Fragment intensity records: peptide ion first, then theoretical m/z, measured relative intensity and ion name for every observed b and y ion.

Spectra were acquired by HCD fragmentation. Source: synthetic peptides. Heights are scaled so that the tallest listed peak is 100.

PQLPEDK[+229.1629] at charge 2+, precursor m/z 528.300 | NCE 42
226.119	100	b2
339.203	9	b3
359.203	10	y4++
376.276	36	y1
491.303	16	y2
620.345	13	y3
717.398	54	y4
830.482	8	y5

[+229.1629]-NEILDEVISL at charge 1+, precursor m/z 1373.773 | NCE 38
344.213	24	b1
473.256	100	b2
586.340	51	b3
699.424	21	b4
814.451	87	b5
943.493	67	b6
1042.562	16	b7
1155.646	3	b8

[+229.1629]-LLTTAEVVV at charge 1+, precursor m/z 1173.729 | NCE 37
343.254	100	b1
456.338	73	b2
557.386	54	b3
658.434	47	b4
729.471	44	b5
858.513	96	b6
957.582	20	b7
1056.650	5	b8

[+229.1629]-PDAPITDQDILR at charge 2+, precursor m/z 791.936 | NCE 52
175.119	100	y1
288.203	15	y2
327.223	2	b1
401.287	33	y3
442.250	98	b2
513.287	38	b3
516.314	2	y4
610.340	8	b4
644.373	7	y5
723.424	5	b5
939.498	1	b7

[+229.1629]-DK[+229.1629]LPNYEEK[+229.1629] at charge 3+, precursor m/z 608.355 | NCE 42
345.197	24	b1
351.731	100	b2++
376.276	31	y1
408.273	12	b3++
456.800	3	b4++
505.318	23	y2
513.821	13	b5++
595.353	3	b6++
634.361	12	y3
659.874	4	b7++
702.455	20	b2
724.395	2	b8++
739.935	4	y8++
797.424	9	y4
815.539	4	b3
911.467	5	y5
1008.520	21	y6
1026.635	2	b5
1121.604	2	y7